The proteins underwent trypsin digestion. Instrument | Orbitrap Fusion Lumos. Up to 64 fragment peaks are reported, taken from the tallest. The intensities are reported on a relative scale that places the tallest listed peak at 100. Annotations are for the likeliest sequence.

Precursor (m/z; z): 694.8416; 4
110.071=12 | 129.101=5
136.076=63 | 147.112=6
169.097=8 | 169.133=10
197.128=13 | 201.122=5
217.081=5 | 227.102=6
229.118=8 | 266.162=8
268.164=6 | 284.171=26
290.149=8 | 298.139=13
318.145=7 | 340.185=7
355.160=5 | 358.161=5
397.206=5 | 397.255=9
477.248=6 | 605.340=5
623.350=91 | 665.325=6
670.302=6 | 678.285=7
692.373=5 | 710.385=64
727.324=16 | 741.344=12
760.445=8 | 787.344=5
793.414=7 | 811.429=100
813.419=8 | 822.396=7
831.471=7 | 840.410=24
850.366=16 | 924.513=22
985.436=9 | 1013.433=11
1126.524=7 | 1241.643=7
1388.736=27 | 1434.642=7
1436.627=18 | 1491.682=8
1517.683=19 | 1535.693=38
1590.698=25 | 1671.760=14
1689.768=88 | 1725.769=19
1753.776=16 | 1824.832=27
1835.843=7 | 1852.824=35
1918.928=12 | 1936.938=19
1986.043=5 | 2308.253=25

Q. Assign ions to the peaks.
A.
811.43: y7
623.35: y5
1689.77: b18
710.39: y6
136.08: imm(Y)
1535.69: b16
1852.82: b19
1824.83: a19
284.17: y2
840.41: b9
924.51: y8
1517.68: b16-H2O
1936.94: y18
727.32: b8
1671.76: b18-H2O
298.14: int PAE
197.13: b2
110.07: imm(H)
1918.93: y18-H2O
169.13: a2
397.26: y3
266.16: y2-H2O
169.10: int PA
1241.64: y11
793.41: y7-H2O
1434.64: b15
318.15: int PGY
822.40: b9-H2O
340.19: int LPE
268.16: b3
147.11: y1
670.30: b7
477.25: int PELH
227.10: int PE
397.21: b4
217.08: int SE
692.37: y6-H2O
355.16: int PAEG
129.10: y1-H2O
605.34: y5-H2O

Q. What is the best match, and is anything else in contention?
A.
- VPAEGSEGLPESHSGTPGYLTSPELHK [0.99]

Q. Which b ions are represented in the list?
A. b2, b3, b4, b7, b8, b9, b15, b16, b18 and b19.

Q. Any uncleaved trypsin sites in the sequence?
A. No, none.